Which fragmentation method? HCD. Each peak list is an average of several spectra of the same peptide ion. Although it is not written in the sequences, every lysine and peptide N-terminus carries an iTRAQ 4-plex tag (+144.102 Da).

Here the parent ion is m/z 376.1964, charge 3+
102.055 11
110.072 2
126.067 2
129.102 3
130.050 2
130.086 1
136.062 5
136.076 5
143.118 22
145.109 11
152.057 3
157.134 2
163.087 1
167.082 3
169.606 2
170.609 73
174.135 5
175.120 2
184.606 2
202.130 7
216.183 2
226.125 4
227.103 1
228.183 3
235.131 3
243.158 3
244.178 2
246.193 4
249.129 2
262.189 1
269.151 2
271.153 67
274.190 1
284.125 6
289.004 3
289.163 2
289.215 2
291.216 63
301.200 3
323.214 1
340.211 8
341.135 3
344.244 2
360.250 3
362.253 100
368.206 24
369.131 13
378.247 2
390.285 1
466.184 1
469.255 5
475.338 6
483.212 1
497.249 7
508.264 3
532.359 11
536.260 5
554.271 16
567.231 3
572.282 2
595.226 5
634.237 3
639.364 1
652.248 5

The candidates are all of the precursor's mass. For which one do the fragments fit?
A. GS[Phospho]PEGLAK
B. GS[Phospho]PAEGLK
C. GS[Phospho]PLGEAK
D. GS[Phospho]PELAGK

A (GS[Phospho]PEGLAK).

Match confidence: very high
Annotated peaks:
| m/z | ion |
|---|---|
| 102.06 | Imm-E |
| 145.11 | tag ion |
| 174.14 | a1 |
| 202.13 | b1 |
| 227.10 | int. PE |
| 271.15 | b2-H3PO4 |
| 274.19 | y1-NH3 |
| 284.13 | int. PEG |
| 291.22 | y1 |
| 341.14 | a2 |
| 344.24 | y2-H2O |
| 362.25 | y2 |
| 368.21 | b3-H3PO4 |
| 369.13 | b2 |
| 466.18 | b3 |
| 475.34 | y3 |
| 497.25 | b4-H3PO4 |
| 532.36 | y4 |
| 554.27 | b5-H3PO4 |
| 567.23 | a4 |
| 595.23 | b4 |
| 634.24 | b5-H2O |
| 652.25 | b5 |